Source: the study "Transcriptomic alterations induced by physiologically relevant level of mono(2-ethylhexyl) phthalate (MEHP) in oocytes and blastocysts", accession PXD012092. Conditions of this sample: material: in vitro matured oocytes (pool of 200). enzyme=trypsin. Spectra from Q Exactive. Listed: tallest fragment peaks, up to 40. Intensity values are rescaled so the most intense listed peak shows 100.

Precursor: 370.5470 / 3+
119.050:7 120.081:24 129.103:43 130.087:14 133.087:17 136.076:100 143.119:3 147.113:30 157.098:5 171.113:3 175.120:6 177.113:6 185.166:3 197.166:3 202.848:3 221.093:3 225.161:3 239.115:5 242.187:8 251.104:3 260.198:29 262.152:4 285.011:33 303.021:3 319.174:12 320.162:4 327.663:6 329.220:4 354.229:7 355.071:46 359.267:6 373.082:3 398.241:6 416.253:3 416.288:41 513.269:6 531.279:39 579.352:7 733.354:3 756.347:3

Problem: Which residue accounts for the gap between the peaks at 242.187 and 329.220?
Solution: Peak-to-peak difference 87.033; matches serine (S), residue mass 87.032.

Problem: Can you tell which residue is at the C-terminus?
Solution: Lysine (K)

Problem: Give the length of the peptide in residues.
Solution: 10 residues long.

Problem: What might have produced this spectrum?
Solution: KLSSDYGVLK 99%

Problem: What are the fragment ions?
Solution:
  129.103 y(1)-H2O
  130.087 y(1)-NH3
  136.076 immonium Y
  147.113 y(1)
  157.098 int(GV)
  221.093 int(YG)
  225.161 b(2)-NH3
  242.187 b(2)
  260.198 y(2)
  320.162 int(YGV)
  329.220 b(3)
  359.267 y(3)
  398.241 b(4)-H2O
  416.253 b(4)
  416.288 y(4)
  513.269 b(5)-H2O
  531.279 b(5)
  579.352 y(5)
  733.354 b(7)-H2O

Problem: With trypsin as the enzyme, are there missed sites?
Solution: 1 in total, after K1.